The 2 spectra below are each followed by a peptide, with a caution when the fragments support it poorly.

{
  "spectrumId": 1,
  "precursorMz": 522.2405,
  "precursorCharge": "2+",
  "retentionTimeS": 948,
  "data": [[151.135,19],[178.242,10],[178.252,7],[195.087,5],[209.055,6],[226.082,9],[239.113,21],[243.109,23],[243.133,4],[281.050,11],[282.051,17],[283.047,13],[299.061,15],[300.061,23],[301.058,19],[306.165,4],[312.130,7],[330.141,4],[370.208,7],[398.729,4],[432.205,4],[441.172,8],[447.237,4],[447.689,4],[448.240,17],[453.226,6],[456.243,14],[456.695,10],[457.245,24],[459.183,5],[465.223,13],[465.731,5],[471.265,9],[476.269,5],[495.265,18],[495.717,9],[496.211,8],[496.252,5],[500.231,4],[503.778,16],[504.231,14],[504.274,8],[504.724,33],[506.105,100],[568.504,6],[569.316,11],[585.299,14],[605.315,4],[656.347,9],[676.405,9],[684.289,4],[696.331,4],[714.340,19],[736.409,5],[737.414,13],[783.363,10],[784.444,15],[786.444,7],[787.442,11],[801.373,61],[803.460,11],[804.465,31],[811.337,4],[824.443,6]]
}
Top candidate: NQSEAGSHTL
ID confidence: 55%
Alternative assignments: NQSEAGSHTI, 40%
Leucine and isoleucine cannot be told apart here.
Precursor neutral mass: 1042.466 Da
Peaks accounted for, assuming the first:
226.082	b2-NH3
243.109	b2
312.130	b3-H2O
330.141	b3
370.208	y3
441.172	b4-H2O
447.689	b9-H2O^2
456.695	b9^2
457.245	y4
459.183	b4
465.223	y9^2
496.252	y5-H2O
585.299	y6
696.331	y7-H2O
714.340	y7
783.363	y8-H2O
801.373	y8
811.337	b8
Probably mixed in: THQKQISSL, 2+, precursor 521.29. Ions: b2 239.113, y3 306.165, b4 495.265, b6 736.409, y7 803.460

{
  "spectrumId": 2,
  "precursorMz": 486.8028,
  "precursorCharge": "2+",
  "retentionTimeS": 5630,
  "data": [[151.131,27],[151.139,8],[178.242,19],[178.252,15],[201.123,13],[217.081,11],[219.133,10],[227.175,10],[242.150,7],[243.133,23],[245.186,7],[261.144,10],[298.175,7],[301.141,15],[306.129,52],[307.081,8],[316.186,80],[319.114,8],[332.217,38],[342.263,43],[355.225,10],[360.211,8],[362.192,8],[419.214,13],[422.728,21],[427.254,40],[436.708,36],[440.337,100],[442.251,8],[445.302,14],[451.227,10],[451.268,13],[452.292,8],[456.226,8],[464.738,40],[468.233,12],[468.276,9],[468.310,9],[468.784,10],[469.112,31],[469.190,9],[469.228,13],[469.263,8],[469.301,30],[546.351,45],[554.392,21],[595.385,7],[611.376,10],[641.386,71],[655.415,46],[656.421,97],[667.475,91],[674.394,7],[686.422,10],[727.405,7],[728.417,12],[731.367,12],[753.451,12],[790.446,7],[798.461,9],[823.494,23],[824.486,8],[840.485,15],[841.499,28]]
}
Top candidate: ALLETLSLL
ID confidence: 80%
Alternative assignments: VIDVTLSLL, 15%
More than one sequence is compatible with the scan.
Precursor neutral mass: 971.591 Da
Peaks accounted for, assuming the first:
227.175	y2-H2O
245.186	y2
332.217	y3
427.254	b4
445.302	y4
546.351	y5
641.386	b6
728.417	b7
823.494	b8-H2O
841.499	b8

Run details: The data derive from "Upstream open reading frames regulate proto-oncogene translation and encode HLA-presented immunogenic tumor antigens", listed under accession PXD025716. The sample was sourced from Homo sapiens. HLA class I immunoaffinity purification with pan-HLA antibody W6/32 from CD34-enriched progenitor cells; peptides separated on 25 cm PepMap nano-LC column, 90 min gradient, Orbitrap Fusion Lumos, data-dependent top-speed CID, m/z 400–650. Sample conditions: material: CD34-enriched hematopoietic progenitor cells from mobilized blood; clinical group: benign (no hematological malignancy); extract: HLA class I peptides (W6/32 immunoaffinity); method: nano-LC-MS/MS, Orbitrap Fusion Lumos, CID, positive. Keep in mind that nobody digested this sample with a protease before measuring it. The experiment used CID for fragmentation.